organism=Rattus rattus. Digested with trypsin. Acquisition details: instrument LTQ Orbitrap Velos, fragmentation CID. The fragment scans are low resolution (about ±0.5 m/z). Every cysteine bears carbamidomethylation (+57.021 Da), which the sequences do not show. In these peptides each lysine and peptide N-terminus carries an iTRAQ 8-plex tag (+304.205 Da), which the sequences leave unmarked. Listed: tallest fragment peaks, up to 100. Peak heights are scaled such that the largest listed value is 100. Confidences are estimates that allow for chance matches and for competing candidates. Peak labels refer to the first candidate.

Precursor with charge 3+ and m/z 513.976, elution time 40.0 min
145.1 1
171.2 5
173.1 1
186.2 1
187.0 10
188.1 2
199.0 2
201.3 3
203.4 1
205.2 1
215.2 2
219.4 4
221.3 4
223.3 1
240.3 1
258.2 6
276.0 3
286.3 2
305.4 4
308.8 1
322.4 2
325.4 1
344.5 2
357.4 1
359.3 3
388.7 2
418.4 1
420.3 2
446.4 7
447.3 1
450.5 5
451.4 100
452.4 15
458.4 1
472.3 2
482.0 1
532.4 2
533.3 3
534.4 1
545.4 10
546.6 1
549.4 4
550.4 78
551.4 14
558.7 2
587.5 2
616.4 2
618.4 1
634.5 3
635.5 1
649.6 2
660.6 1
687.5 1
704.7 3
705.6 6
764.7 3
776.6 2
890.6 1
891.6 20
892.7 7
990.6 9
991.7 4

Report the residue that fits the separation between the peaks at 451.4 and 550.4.
The gap is 99.0, which matches valine (V), residue mass 99.1.

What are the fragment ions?
451.4 → y(1)
550.4 → y(2)
276.0 → y(2)++
649.6 → y(3)
764.7 → y(4)
420.3 → b(1)
634.5 → b(3)
705.6 → b(4)
388.7 → b(5)++
891.6 → b(6)
446.4 → b(6)++
990.6 → b(7)
545.4 → b(8)++
452.4 → y(1) isotope
551.4 → y(2) isotope
635.5 → b(3) isotope
892.7 → b(6) isotope
991.7 → b(7) isotope

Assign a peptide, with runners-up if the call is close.
DLTAADVVK, probability 99%